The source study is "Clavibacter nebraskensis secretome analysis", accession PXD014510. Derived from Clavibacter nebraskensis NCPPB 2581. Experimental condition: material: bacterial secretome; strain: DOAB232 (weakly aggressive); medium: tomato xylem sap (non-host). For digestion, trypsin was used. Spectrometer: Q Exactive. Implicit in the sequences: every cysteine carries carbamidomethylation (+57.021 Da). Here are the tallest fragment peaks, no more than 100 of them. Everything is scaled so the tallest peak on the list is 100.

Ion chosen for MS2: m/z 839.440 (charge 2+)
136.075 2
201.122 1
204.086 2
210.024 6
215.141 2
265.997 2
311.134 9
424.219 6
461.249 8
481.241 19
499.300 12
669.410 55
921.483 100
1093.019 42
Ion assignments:
- 499.300: y5
- 669.410: y7 +GL
- 921.483: y9 +HD
- 461.249: y9++
- 311.134: b3 +[Gln->pyro-Glu]-QQA
- 424.219: b4 +L
- 481.241: b5 +G
- 136.075: Y immonium
Peptide: [Gln->pyro-Glu]-QQALGYLHDGLPVAGR, strong
Modifications: cyclisation to pyroglutamate on the N-terminus; Calculated monoisotopic mass: 1676.8635 Da; Explained intensity: 79%; Cleavages seen: 6 of 15; Species: Clavibacter nebraskensis; Precursor neutral mass: 1676.865 Da; Order taken from the database: Q1-A3, Y6-L7, H8-D9, G10-L11, P12-R16